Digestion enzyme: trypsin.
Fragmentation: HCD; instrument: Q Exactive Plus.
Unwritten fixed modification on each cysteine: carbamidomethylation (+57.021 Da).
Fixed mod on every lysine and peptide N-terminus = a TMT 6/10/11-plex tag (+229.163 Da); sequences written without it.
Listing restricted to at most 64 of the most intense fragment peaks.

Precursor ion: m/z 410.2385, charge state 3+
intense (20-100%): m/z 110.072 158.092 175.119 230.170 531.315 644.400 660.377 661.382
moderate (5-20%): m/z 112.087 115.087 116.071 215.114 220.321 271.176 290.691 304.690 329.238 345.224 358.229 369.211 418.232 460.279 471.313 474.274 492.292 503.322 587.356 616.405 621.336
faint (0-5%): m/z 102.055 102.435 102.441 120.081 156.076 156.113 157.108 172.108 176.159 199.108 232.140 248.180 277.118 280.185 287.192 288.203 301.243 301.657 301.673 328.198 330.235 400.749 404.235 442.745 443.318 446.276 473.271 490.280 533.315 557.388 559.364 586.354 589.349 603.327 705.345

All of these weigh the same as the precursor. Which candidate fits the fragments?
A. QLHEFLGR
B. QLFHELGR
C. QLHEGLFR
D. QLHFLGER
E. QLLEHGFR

QLHEFLGR, listed as A. Totals of matched b and y ions: 10 for A, 7 for B, 7 for C, 6 for D and 3 for E.

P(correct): 99%
Marked peaks:
102.055  E immonium
110.072  H immonium
112.087  R-NH3 immonium
120.081  F immonium
157.108  y1-H2O
158.092  y1-NH3
175.119  y1
215.114  y2-NH3
230.170  intact tag
232.140  y2
277.118  internal EF
304.690  b3²⁺
328.198  y3-NH3
330.235  a1
345.224  y3
358.229  b1
369.211  b4²⁺
404.235  precursor-H2O³⁺
442.745  b5²⁺
443.318  a2
471.313  b2
490.280  b6-H2O²⁺
492.292  y4
603.327  y5-H2O
621.336  y5